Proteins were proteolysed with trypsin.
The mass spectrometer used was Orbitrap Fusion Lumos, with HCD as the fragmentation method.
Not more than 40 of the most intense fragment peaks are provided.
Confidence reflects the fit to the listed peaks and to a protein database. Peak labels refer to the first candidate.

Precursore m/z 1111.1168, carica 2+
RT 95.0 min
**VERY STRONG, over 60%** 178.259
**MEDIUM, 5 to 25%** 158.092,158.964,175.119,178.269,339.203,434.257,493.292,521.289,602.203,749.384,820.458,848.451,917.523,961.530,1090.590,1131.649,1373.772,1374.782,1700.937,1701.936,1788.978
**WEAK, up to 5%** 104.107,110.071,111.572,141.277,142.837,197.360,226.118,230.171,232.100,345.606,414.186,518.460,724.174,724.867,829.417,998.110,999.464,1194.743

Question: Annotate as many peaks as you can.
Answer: 175.119 y1 | 820.458 y6 | 917.523 y7 | 1131.649 y9 | 1373.772 y11 | 1700.937 y14 | 434.257 b1 | 521.289 b2 | 749.384 b4 | 848.451 b5 | 961.530 b6 | 1090.590 b7 | 158.092 y1-NH3 | 493.292 a2 | 339.203 internal PQI | 1374.782 y11 13C | 1701.936 y14 13C

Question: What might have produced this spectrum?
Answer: {"(tmtpro)-ESPMVLELTPQIIQYR": "99%"}

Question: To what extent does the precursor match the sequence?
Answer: Error +1.9 ppm vs. calculated m/z 1111.1147.